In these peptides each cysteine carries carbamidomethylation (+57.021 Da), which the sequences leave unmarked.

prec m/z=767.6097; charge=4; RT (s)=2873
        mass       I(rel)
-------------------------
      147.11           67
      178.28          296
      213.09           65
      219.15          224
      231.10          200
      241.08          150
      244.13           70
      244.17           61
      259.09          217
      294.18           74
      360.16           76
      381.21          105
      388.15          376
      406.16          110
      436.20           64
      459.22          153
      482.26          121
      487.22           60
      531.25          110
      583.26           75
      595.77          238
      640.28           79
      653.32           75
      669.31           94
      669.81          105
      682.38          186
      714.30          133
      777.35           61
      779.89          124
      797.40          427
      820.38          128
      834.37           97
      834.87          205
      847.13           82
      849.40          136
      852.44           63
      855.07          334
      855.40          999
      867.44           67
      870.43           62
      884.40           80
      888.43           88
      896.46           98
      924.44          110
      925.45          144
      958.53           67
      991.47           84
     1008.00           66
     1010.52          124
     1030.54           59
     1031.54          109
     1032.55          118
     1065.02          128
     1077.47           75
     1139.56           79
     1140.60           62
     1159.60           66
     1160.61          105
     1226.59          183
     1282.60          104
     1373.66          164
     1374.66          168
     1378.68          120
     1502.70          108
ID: EEFVPSNHFMPIHEFSENVDSLTSFK, probability 99%
PTMs: none
Molecular formula: C139H199N33O44S
Explained intensity: 56%
Identified fragments: y1 at 147.11; a2 at 231.10; b2-H2O at 241.08; b2 at 259.09; y2 at 294.18; y3 at 381.21; b3-H2O at 388.15; b3 at 406.16; internal-PSNH at 436.20; y4 at 482.26; b4-H2O at 487.22; internal-PSNHF at 583.26; y6 at 682.38; internal-PSNHFM at 714.30; y7 at 797.40; y14^2+ at 820.38; y22^3+ at 855.07; y22^3+ M+1 at 855.40; y8 at 896.46; y16^2+ at 925.45; y9 at 1010.52; b18-H2O^2+ at 1077.47; y10 at 1139.56; y11 at 1226.59; y12 at 1373.66; y12 M+1 at 1374.66; y13 at 1502.70

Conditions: Organisms in this study: Homo sapiens and Mus musculus. Experimental condition: genotype: JMJD5 wild type. The proteins had been digested by trypsin. Measured on Orbitrap Fusion Lumos (HCD).